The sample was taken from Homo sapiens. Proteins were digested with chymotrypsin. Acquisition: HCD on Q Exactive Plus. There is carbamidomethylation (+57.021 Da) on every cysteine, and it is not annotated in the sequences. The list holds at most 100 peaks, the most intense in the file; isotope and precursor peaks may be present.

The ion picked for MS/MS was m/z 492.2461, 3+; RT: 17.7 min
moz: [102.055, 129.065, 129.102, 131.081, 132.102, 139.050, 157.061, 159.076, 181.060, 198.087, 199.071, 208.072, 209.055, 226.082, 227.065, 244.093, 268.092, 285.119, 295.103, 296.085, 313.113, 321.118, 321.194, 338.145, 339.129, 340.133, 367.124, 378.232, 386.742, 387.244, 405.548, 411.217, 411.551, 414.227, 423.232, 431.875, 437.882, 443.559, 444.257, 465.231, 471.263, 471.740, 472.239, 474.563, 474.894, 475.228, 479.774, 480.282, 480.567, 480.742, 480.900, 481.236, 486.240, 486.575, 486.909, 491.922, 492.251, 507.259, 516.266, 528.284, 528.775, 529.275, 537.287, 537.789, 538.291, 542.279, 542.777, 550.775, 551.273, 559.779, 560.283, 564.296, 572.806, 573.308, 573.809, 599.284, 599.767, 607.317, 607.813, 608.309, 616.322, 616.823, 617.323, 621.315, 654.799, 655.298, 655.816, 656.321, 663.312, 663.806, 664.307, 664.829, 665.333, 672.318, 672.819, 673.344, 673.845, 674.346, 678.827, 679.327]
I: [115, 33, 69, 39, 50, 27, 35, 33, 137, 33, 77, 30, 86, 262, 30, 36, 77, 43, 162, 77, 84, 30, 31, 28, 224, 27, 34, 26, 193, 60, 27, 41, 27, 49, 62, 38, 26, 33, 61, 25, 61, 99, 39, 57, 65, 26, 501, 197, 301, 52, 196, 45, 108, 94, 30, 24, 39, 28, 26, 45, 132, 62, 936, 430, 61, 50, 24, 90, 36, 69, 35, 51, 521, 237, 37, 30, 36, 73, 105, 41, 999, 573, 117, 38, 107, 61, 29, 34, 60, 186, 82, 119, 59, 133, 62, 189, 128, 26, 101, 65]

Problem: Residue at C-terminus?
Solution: That is leucine or isoleucine (L/I).

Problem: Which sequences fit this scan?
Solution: ENSADADRAREKL
Est. probability: 99%
Could also be: none

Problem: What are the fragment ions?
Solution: a1 at 102.06, internal SA-CO at 131.08, y1 at 132.10, internal SA at 159.08, b2-H2O at 226.08, b2-NH3 at 227.07, b2 at 244.09, b3-H2O at 313.11, y6-NH3++ at 378.23, y6++ at 386.74, y6++ isotope at 387.24, y11+++ at 411.22, y11+++ isotope at 411.55, y7++ at 444.26, y8-NH3++ at 471.26, y8++ at 479.77, parent-H2O+++ at 486.24, parent-H2O+++ isotope at 486.58, parent-H2O+++ 2nd isotope at 486.91, y9-H2O++ at 528.28, y9-NH3++ at 528.78, y9-NH3++ isotope at 529.28, y9++ at 537.29, y9++ isotope at 537.79, y9++ 2nd isotope at 538.29, y10-NH3++ at 564.30, y10++ at 572.81, y10++ isotope at 573.31, y10++ 2nd isotope at 573.81, y11-H2O++ at 607.32, y11-NH3++ at 607.81, y11-NH3++ isotope at 608.31, y11++ at 616.32, y11++ isotope at 616.82, y11++ 2nd isotope at 617.32, b12-H2O++ at 663.31, b12-NH3++ at 663.81, b12-NH3++ isotope at 664.31, y12-NH3++ at 664.83, y12-NH3++ isotope at 665.33, b12++ at 672.32, b12++ isotope at 672.82, y12++ at 673.34, y12++ isotope at 673.85, y12++ 2nd isotope at 674.35